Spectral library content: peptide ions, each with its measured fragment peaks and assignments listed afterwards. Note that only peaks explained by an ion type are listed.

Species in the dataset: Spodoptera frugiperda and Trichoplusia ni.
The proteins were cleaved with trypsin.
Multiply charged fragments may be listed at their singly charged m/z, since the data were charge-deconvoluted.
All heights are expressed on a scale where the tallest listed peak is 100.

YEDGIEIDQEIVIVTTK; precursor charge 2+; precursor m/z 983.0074
136.076 96 immonium Y
147.112 14 y(1)
265.119 60 a(2)
293.114 26 b(2)
349.208 31 y(3)
373.136 15 internal DQE
408.136 17 b(3)
448.278 49 y(4)
561.365 28 y(5)
660.421 17 y(6)
1145.637 100 y(10)
1258.717 46 y(11)
1387.763 78 y(12)
How sure: firm

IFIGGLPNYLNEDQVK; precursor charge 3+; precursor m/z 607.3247
120.081 16 immonium F
136.076 56 immonium Y
147.113 8 y(1)
212.103 20 internal PN
228.135 16 internal LN
233.165 57 a(2)
244.093 9 internal NE
261.161 33 b(2)
341.221 6 internal IGGL
374.241 7 b(3)
460.291 7 a(5)
488.289 23 b(5)
573.379 7 a(6)
601.374 17 b(6)
618.310 10 y(5)
732.354 100 y(6)
812.478 8 b(8)
845.441 48 y(7)
1008.494 8 y(8)
1122.563 8 y(9)
1219.602 36 y(10)
How sure: firm

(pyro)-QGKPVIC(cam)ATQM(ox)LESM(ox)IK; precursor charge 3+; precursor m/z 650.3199
129.102 50 y(1)-H2O
493.277 68 b(5)
494.271 75 y(4)
606.365 100 b(6)
623.311 85 y(5)
672.392 25 y(6)-CH4SO
736.395 83 y(6)
766.394 54 b(7)
778.377 21 y(13)^2
819.439 47 b(8)-H2O
837.428 66 b(8)
883.436 59 y(7)
How sure: firm